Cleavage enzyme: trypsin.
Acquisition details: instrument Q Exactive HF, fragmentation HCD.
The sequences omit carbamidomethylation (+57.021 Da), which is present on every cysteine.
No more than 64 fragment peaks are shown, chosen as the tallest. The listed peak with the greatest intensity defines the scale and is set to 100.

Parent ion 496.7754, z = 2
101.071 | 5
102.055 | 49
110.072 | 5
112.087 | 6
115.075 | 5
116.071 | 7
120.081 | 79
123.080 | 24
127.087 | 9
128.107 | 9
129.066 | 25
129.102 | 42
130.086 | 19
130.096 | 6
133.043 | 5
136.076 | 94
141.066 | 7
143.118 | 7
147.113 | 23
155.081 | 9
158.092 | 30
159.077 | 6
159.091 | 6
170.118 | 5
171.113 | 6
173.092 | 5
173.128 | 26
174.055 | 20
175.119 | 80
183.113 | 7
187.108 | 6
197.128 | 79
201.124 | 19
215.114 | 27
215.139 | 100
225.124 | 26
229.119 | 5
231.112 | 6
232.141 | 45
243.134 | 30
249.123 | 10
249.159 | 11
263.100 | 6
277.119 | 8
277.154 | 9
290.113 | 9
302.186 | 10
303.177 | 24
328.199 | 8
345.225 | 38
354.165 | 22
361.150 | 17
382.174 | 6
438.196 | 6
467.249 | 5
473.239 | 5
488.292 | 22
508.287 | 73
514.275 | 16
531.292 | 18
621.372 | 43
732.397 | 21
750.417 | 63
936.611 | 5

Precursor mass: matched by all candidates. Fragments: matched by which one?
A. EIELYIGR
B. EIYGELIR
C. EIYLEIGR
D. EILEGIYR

A, peptide EIELYIGR. How many b and y ions match? 7 for A, 3 for B, 5 for C and 4 for D.

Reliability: 0.99
Matched peaks: 102.055 -> a1; 112.087 -> imm(R-NH3); 136.076 -> imm(Y); 143.118 -> internal-IG-CO; 158.092 -> y1-NH3; 171.113 -> internal-IG; 175.119 -> y1; 215.114 -> y2-NH3; 215.139 -> a2; 225.124 -> b2-H2O; 232.141 -> y2; 243.134 -> b2; 249.159 -> internal-LY-CO; 277.154 -> internal-LY; 328.199 -> y3-NH3; 345.225 -> y3; 354.165 -> b3-H2O; 467.249 -> b4-H2O; 508.287 -> y4; 621.372 -> y5; 732.397 -> y6-H2O; 750.417 -> y6